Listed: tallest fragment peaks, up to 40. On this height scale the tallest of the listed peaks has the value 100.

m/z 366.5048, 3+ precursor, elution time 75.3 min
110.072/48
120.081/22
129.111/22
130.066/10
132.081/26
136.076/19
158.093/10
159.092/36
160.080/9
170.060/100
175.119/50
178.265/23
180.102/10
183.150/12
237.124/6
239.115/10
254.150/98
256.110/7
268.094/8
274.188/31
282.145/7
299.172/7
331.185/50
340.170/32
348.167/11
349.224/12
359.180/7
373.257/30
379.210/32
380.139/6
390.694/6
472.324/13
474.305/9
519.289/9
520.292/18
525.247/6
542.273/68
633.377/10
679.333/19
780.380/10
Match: WMTHYGFR
P(correct): 99%
Intensity explained: 39%
Taxon: Rhizobium etli
Observed mass: 1096.493 Da
Order taken from the database: W1-M2, G6-F7
Annotated peaks: 110.07 is immonium H | 120.08 is immonium F | 136.08 is immonium Y | 158.09 is y1-NH3 | 159.09 is immonium W | 175.12 is y1 | 340.17 is y5(2+) | 379.21 is y3 | 390.69 is y6(2+) | 525.25 is y4-NH3 | 542.27 is y4 | 679.33 is y5 | 780.38 is y6

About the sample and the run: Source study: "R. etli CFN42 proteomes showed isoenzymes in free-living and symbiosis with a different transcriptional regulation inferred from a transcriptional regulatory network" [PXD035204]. Species sampled: Rhizobium etli CFN 42. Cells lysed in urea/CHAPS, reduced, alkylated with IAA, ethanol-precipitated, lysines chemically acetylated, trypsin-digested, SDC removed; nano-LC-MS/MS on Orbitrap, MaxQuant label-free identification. Conditions of this sample: strain: CFN42; material: free-living cells; setting: free-living culture; time: 6 h growth; medium: minimal medium with ammonium chloride and succinate. The protein sample was treated with trypsin for digestion. Acquisition: HCD on LTQ.